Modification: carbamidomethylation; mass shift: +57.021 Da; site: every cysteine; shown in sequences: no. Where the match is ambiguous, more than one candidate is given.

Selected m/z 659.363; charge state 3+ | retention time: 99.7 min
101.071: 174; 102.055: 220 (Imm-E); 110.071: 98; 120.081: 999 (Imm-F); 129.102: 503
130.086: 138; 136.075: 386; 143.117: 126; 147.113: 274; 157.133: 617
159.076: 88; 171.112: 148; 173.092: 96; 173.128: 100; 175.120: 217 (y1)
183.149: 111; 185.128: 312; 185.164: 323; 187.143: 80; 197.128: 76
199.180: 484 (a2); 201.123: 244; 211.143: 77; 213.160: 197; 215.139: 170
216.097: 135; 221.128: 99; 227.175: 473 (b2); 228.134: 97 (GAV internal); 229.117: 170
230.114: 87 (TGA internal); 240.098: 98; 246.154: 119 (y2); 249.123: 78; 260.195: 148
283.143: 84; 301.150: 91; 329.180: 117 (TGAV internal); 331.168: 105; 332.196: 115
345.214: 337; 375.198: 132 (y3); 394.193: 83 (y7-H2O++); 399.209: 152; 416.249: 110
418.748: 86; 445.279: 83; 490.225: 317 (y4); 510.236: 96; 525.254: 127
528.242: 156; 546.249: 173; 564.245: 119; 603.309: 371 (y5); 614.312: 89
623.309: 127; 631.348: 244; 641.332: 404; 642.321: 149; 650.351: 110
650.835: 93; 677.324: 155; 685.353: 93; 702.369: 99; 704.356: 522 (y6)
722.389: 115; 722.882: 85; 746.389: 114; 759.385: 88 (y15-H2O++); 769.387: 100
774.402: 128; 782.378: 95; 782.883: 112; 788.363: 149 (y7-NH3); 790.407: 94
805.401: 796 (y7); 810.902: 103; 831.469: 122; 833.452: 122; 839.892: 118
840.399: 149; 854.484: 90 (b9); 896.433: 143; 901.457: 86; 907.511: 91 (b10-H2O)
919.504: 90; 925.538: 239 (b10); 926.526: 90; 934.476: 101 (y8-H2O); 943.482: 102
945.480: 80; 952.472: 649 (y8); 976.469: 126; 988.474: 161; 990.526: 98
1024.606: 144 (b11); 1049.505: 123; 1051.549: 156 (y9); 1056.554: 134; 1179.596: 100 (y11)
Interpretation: LLITGPTTGAVFTTLDEAR, 99%
Modified residues: none
Molecular formula: C88H146N22O29
Calculated monoisotopic mass: 1975.0626 Da
Intensity explained: 38%
Backbone bonds with an ion: 12 of 18

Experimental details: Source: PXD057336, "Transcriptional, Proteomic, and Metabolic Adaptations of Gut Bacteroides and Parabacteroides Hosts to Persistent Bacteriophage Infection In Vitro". Protease for the digest: trypsin. Setup: Orbitrap Exploris 480, HCD.